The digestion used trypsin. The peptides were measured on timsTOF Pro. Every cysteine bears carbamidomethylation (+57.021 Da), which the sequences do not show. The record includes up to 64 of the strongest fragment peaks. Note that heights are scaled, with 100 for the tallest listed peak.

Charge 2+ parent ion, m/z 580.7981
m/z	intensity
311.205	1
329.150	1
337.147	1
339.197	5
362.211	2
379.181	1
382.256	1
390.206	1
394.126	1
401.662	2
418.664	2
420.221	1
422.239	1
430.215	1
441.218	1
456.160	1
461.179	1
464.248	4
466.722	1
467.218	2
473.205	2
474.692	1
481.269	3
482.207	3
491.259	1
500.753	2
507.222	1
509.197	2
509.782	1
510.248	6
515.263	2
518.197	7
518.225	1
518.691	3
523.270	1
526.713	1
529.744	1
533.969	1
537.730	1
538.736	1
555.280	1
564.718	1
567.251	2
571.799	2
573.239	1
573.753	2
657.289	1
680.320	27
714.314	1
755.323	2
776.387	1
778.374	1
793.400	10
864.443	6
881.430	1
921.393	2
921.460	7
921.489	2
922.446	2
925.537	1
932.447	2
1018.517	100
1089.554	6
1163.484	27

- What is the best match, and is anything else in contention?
  #1 AAPGALTDTSTR	99%

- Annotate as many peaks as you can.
  464.248 y4
500.753 y10-H2O^2
555.280 internal PGALTD
571.799 precursor-H2O^2
680.320 y6
776.387 y7-NH3
793.400 y7
864.443 y8
921.460 y9
1018.517 y10
1089.554 y11